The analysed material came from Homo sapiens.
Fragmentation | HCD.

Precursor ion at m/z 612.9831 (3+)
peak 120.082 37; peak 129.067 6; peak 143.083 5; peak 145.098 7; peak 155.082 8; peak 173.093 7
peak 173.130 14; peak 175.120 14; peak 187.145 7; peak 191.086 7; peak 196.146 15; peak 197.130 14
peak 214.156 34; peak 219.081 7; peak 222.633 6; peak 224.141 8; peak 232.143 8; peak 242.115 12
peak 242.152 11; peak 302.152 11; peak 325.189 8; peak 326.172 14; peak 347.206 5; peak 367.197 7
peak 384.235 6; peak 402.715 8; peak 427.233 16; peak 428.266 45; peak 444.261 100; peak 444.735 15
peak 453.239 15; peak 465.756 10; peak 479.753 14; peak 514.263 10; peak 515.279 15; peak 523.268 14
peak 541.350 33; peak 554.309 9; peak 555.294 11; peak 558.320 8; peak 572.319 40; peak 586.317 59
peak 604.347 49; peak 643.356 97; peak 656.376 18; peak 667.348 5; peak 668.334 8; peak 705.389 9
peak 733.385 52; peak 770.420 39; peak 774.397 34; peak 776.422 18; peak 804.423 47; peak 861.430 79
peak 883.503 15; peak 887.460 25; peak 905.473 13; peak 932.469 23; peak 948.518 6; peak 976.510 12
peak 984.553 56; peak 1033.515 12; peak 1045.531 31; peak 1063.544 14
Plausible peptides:
- RNLMAFATASMAQPATR | secure
Modified residues: none | Theoretical neutral mass: 1835.9135 Da | Precursor error: +7.6 ppm | Intensity explained: 64% | Bonds covered: 13 of 16 | Taxon: Homo sapiens | Measured neutral mass: 1835.927 Da
Peak labels: 120.082 (imm F), 145.098 (int. AT-CO), 155.082 (int. AT-H2O), 173.093 (int. AT), 175.120 (y1), 191.086 (int. SM-CO), 219.081 (int. SM), 222.633 (y4^2+), 347.206 (y3), 367.197 (b6^2+), 384.235 (b3), 402.715 (b7^2+), 427.233 (y4-NH3), 444.261 (y4), 453.239 (b8^2+), 479.753 (b9-H2O^2+), 515.279 (b4), 523.268 (b10-H2O^2+), 554.309 (y5-H2O), 555.294 (y5-NH3), 558.320 (a5), 572.319 (y5), 586.317 (b5), 643.356 (y6), 705.389 (a6), 733.385 (b6), 774.397 (y7), 804.423 (b7), 861.430 (y8), 887.460 (b8-H2O), 905.473 (b8), 932.469 (y9), 948.518 (a9), 976.510 (b9), 1033.515 (y10), 1045.531 (b10-H2O), 1063.544 (b10)